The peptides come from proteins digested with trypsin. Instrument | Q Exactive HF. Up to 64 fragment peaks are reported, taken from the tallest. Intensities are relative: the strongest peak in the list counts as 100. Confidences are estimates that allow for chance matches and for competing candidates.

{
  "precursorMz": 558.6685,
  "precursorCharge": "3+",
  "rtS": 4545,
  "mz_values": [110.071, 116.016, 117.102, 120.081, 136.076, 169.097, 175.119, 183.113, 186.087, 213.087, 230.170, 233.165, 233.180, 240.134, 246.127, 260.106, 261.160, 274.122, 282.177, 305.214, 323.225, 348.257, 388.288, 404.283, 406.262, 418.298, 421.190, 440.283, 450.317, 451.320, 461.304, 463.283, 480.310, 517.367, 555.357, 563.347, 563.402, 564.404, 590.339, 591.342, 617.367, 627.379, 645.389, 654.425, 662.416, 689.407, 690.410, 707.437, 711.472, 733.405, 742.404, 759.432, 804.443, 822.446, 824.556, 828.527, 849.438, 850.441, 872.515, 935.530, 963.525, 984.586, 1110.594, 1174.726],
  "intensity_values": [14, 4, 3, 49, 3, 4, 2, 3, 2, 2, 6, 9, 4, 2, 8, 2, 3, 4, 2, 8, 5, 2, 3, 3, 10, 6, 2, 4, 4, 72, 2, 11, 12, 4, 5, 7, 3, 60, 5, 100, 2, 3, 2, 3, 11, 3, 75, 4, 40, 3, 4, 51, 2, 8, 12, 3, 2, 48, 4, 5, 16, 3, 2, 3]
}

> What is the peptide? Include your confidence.
(+304.21)-TGQVC(+57.02)LFLK(+304.21) [0.99]

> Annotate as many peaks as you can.
591.342 -> b3 | 690.410 -> b4 | 451.320 -> y1 | 564.404 -> y2 | 120.081 -> imm F | 850.441 -> b5 | 711.472 -> y3 | 963.525 -> b6 | 824.556 -> y4 | 662.416 -> a4 | 463.283 -> b2 | 406.262 -> b1 | 233.165 -> internal LF-CO | 822.446 -> a5 | 305.214 -> cleaved tag | 246.127 -> internal C(+57.02)L-CO | 563.347 -> a3 | 935.530 -> a6 | 274.122 -> internal C(+57.02)L | 984.586 -> y5 | 261.160 -> internal LF | 1110.594 -> b7 | 421.190 -> internal C(+57.02)LF | 186.087 -> internal GQ | 260.106 -> internal VC(+57.02)

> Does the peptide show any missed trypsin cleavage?
Zero missed sites.

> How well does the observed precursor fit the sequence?
That is an error of +0.3 ppm, since the calculated m/z is 558.6683.